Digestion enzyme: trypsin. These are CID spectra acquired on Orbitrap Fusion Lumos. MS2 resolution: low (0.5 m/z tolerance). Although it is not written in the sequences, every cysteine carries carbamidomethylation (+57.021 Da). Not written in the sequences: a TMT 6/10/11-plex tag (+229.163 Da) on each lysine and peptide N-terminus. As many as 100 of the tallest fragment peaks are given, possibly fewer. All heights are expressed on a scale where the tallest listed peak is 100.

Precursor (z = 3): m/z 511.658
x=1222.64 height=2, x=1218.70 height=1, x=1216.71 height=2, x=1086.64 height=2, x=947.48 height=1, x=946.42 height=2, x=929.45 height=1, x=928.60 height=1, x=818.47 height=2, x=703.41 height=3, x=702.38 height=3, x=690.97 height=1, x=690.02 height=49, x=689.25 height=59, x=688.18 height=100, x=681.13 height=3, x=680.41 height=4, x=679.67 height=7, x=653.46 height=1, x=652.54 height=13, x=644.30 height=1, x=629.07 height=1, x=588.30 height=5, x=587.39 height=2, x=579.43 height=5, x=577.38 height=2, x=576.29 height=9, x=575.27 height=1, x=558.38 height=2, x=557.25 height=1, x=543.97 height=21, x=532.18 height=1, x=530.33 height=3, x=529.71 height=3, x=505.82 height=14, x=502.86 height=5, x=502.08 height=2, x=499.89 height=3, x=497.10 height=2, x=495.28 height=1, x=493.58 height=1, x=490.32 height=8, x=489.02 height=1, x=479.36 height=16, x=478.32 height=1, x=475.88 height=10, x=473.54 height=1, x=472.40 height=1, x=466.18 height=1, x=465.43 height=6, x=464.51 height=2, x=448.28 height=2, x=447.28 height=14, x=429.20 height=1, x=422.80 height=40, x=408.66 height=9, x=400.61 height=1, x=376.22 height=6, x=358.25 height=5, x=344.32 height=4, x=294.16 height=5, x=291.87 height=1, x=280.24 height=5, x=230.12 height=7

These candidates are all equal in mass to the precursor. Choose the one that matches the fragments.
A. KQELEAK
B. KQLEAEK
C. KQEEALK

KQELEAK, candidate A. Matched fragment ions of the b and y series: 15 for A, 11 for B and 12 for C.

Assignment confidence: very high, 99%
Labelled peaks: 376.22 = y1; 447.28 = y2; 576.29 = y3; 818.47 = y5; 946.42 = y6; 587.39 = b1; 294.16 = b1^2+; 422.80 = b3^2+; 479.36 = b4^2+; 1086.64 = b5; 543.97 = b5^2+; 579.43 = b6^2+; 505.82 = parent-18^3+; 448.28 = y2 isotope; 577.38 = y3 isotope; 947.48 = y6 isotope